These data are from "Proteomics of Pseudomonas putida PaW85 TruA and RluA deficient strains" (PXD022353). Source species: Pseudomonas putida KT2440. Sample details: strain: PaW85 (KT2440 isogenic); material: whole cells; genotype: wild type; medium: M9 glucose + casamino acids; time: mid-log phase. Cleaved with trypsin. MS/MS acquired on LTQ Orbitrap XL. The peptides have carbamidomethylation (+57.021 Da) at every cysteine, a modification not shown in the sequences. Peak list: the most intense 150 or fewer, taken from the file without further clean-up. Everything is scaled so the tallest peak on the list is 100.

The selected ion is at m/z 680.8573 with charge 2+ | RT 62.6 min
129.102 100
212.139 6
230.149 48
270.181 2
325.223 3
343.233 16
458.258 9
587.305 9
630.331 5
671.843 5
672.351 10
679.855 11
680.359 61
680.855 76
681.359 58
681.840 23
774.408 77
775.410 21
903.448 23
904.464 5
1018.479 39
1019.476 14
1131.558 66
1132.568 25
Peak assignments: 774.408 y7, 903.448 y8 +E, 1018.479 y9 +D, 1131.558 y10 +L, 630.331 y11^2 +K, 230.149 b2 +TK, 343.233 b3 +L, 458.258 b4 +D, 587.305 b5 +E, 212.139 b2-18, 325.223 b3-18, 671.843 parent-18^2, 680.855 parent^2, 681.359 parent^2 iso1, 775.410 y7 iso1, 1019.476 y9 iso1, 1132.568 y10 iso1
Peptide: TKLDEPSITSNR
Probability correct: 65%
Alternatives: TKIDEPSITSNR (confidence 25%)